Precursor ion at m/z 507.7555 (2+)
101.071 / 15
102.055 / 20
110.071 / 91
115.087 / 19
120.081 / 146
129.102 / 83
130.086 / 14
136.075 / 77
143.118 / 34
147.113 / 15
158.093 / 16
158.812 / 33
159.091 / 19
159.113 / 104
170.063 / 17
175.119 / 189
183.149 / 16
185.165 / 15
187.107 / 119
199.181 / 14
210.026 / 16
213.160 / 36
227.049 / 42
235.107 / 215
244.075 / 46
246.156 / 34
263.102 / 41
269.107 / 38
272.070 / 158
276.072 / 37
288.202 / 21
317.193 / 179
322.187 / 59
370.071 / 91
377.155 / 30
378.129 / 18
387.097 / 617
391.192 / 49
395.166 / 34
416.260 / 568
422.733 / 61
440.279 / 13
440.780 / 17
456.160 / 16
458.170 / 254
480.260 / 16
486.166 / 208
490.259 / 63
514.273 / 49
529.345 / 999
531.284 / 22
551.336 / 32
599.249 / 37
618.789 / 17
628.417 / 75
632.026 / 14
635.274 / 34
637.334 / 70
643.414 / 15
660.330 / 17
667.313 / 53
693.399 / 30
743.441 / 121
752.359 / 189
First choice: C(cam)Q(-nh3)DVIVAAR (confidence 90%)
Mods: carbamidomethylation on C1 and ammonia loss on Q2
Molecular formula: C42H71N13O14S
Precursor mass error: +0.0 ppm
Matched intensity: 63%
Bond coverage: 7 of 8
Taxon: Homo sapiens
Peak identities:
- y1-NH3, 158.093
- y1, 175.119
- int(VI-CO), 185.165
- int(VI), 213.160
- a2, 244.075
- y2, 246.156
- b2, 272.070
- y3, 317.193
- b3-NH3, 370.071
- b3, 387.097
- y4, 416.260
- a4, 458.170
- b4, 486.166
- y5, 529.345
- b5, 599.249
- y6, 628.417
- y7, 743.441

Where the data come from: Derived from Homo sapiens. The peptides result from digestion with trypsin. Acquired on Q Exactive Plus. Fragment peaks have been charge-reduced to 1+ wherever their charge could be determined.